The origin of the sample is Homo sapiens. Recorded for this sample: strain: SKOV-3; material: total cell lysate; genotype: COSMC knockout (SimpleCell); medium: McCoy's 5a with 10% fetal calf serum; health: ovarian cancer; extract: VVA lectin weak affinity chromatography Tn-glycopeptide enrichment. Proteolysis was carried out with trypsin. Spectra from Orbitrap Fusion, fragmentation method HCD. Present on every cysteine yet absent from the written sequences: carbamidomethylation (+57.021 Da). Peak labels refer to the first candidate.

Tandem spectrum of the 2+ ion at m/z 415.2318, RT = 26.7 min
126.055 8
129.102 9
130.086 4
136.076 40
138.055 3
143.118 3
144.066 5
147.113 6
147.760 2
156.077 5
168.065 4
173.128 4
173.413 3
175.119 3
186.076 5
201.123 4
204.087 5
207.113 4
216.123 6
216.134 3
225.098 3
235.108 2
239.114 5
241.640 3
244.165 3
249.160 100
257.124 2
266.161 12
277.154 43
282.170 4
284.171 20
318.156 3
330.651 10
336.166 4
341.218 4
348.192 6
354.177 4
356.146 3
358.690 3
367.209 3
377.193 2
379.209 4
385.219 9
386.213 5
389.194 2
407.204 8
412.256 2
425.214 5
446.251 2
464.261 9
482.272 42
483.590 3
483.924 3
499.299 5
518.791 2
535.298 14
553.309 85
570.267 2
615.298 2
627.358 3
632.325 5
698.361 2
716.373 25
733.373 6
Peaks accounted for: 147.113 y1 +K; 284.171 y2 +H; 385.219 y3 +T; 482.272 y4 +P; 241.640 y4 2+; 553.309 y5 +A; 716.373 y6 +Y; 358.690 y6 2+; 277.154 b2 +LY; 348.192 b3 +A; 129.102 y1-H2O; 130.086 y1-NH3; 266.161 y2-H2O; 367.209 y3-H2O; 464.261 y4-H2O; 535.298 y5-H2O; 698.361 y6-H2O; 249.160 a2; 207.113 internal YA-CO; 235.108 internal YA; 239.114 internal TH; 318.156 internal PTH-H2O; 336.166 internal PTH; 407.204 internal APTH; 136.076 imm(Y)
Candidates, best first:
- LYAPTHK (very strong)
Formula: C39H60N10O10 | Intensity explained: 76% | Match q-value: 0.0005 | Protein match: Golgi integral membrane protein 4 (GOLIM4, O00461) | Protein positions: 304-310 | Organism: Homo sapiens | Residues the ladder does not order: none